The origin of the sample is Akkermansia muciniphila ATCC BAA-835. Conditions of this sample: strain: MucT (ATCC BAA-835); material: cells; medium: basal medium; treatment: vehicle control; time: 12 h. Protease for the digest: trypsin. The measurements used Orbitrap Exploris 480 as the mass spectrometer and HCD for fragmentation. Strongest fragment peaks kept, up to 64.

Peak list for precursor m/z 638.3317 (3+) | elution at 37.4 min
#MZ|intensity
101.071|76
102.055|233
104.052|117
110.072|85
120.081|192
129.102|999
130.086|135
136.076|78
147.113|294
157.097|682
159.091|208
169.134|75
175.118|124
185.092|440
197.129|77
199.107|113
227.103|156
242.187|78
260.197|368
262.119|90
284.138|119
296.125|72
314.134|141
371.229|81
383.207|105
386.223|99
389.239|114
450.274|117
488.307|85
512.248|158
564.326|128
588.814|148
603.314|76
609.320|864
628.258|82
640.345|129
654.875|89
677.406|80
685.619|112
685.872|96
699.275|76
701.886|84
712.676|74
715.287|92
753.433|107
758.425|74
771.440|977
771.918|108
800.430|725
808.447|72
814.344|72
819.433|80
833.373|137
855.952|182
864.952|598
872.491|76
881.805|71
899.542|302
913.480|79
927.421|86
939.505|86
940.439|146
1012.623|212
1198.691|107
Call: SPEGSEQWLKPWVELK - 0.99
Modified residues: none
Molecular formula: C89H133N21O26
Mass error: +0.1 ppm
Explained intensity: 77%
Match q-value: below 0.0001
Protein match: PUA domain containing protein (Amuc_1818, B2UN25)
Position in protein: 39-54
Neutral mass: 1911.973 Da
Order not shown by the fragments: S5-Q7, P11-W12
Fragment annotation: 147.113: y1, 260.197: y2, 389.239: y3, 488.307: y4, 771.440: y6, 386.223: y6(2+), 899.542: y7, 450.274: y7(2+), 1012.623: y8, 1198.691: y9, 771.918: y12(2+), 800.430: y13(2+), 864.952: y14(2+), 913.480: y15(2+), 609.320: y15(3+), 185.092: b2, 314.134: b3, 715.287: b7, 129.102: y1-H2O, 130.086: y1-NH3, 242.187: y2-H2O, 371.229: y3-H2O, 753.433: y6-H2O, 654.875: y10-H2O(2+), 855.952: y14-H2O(2+), 296.125: b3-H2O, 157.097: a2, 199.107: internal PE-CO, 227.103: internal PE, 284.138: internal PW, 383.207: internal PWV, 512.248: internal PWVE, 628.258: internal PEGSEQ, 101.071: Imm-Q, 102.055: Imm-E, 159.091: Imm-W